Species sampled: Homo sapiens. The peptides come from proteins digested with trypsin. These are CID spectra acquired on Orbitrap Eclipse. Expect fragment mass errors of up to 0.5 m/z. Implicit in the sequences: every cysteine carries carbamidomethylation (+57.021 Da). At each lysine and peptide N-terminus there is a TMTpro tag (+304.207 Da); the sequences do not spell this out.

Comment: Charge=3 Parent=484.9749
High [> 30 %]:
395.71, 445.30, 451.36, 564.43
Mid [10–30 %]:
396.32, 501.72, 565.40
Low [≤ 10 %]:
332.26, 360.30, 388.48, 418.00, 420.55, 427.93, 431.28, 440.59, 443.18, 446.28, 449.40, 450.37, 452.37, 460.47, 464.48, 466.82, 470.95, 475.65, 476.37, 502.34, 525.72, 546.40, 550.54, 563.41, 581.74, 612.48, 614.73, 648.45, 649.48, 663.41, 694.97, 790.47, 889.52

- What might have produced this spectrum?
  LPM[Oxidation]GAVIK
Estimated confidence: 85%
Alternative assignments: M[Oxidation]LPQVLK (5%)
Different peptides fit this precursor.

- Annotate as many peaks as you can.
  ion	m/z
y1	451.36
y2	564.43
y3	663.41
y5(2+)	396.32
b4(2+)	360.30
b5	790.47
b5(2+)	395.71
b6	889.52
b6(2+)	445.30
b7(2+)	501.72
y2-H2O	546.40
y1 13C	452.37
y2 13C	565.40

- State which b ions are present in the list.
  b4, b5, b6 and b7.

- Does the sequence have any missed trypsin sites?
  It has none.